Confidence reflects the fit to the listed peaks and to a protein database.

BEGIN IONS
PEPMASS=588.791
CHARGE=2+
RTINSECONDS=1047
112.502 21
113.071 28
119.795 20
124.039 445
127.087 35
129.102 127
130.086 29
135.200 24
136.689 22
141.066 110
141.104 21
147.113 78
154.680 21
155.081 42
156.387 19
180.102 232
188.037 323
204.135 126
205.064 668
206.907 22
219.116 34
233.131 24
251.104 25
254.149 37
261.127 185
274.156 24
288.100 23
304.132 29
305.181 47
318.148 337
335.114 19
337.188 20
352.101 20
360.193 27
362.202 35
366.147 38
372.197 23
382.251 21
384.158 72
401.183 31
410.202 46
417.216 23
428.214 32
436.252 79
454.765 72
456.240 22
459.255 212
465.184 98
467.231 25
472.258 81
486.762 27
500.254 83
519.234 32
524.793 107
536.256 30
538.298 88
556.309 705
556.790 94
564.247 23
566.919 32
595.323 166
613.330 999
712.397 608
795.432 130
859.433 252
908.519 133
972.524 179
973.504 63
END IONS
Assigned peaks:
- y(1), 147.11
- y(2), 204.14
- y(3), 305.18
- y(4), 362.20
- y(5), 459.26
- y(6), 556.31
- y(7), 613.33
- y(8), 712.40
- y(9), 859.43
- y(10), 972.52
- y(10)++, 486.76
- b(2), 205.06
- b(3), 318.15
- b(4), 465.18
- b(5), 564.25
- y(1)-H2O, 129.10
- y(1)-NH3, 130.09
- y(6)-H2O, 538.30
- y(7)-H2O, 595.32
- y(9)-CH4SO, 795.43
- y(10)-CH4SO, 908.52
- y(10)-CH4SO++, 454.77
- b(2)-CH4SO, 141.07
- b(3)-CH4SO, 254.15
- b(4)-CH4SO, 401.18
- b(5)-CH4SO, 500.25
- a(5), 536.26
- p-CH4SO++, 556.79
- internal GP-CO, 127.09
- internal GP, 155.08
- internal M(ox)L-CO, 233.13
- internal M(ox)L, 261.13
- internal M(ox)VG, 304.13
- internal LM(ox)V, 360.19
- internal PPGTG, 410.20
- internal LM(ox)VG, 417.22
Peptide matches:
* GM(ox)LM(ox)VGPPGTGK [99%]
Calculated monoisotopic mass: 1175.5679 Da
Bond coverage: 10 of 11
Species: Clostridioides difficile
Observed mass: 1175.567 Da
Order not shown by the fragments: G1-M2

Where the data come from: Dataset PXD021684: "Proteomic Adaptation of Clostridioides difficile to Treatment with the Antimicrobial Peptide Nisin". The sample under study is from Clostridioides difficile 630. Recorded for this sample: strain: 630Δerm; genotype: wild type; material: cells; medium: brain heart infusion; treatment: none (control, before nisin); time: 0 min; extract: membrane fraction; method: Q Exactive, top10 DDA. The proteins had been digested by trypsin. Fragmentation | HCD.